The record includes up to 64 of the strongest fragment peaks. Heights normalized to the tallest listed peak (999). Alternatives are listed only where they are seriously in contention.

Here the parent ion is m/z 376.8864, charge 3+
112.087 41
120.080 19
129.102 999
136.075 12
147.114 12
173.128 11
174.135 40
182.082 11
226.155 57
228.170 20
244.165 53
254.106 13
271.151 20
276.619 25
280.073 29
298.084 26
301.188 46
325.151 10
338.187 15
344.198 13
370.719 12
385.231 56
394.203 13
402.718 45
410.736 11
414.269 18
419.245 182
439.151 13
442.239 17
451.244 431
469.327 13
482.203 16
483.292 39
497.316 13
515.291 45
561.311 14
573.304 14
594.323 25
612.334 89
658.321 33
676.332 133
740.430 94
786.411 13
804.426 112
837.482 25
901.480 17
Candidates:
#1 VKPKDM(ox)LGPK	secure, 99%
PTMs: oxidation on M6 | Elemental formula: C50H89N13O14S | Calculated monoisotopic mass: 1127.6373 Da | Precursor mass error: +0.1 ppm | Share of listed intensity explained: 85% | Backbone bonds with an ion: 9 of 9 | From protein: Fumarate hydratase, mitochondrial (FH, P07954) | Protein positions: 501-510
Matched peaks: [(147.114, "y(1)+"), (244.165, "y(2)+"), (301.188, "y(3)+"), (414.269, "y(4)+"), (561.311, "y(5)+"), (676.332, "y(6)+"), (804.426, "y(7)+"), (402.718, "y(7)++"), (901.480, "y(8)+"), (451.244, "y(8)++"), (515.291, "y(9)++"), (228.170, "b(2)+"), (129.102, "y(1)-H2O+"), (226.155, "y(2)-H2O+"), (612.334, "y(6)-CH4SO+"), (658.321, "y(6)-H2O+"), (740.430, "y(7)-CH4SO+"), (786.411, "y(7)-H2O+"), (370.719, "y(7)-CH4SO++"), (394.203, "y(7)-NH3++"), (837.482, "y(8)-CH4SO+"), (419.245, "y(8)-CH4SO++"), (442.239, "y(8)-H2O++"), (483.292, "y(9)-CH4SO++")]

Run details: Taxon: Homo sapiens. Dissociation method: HCD.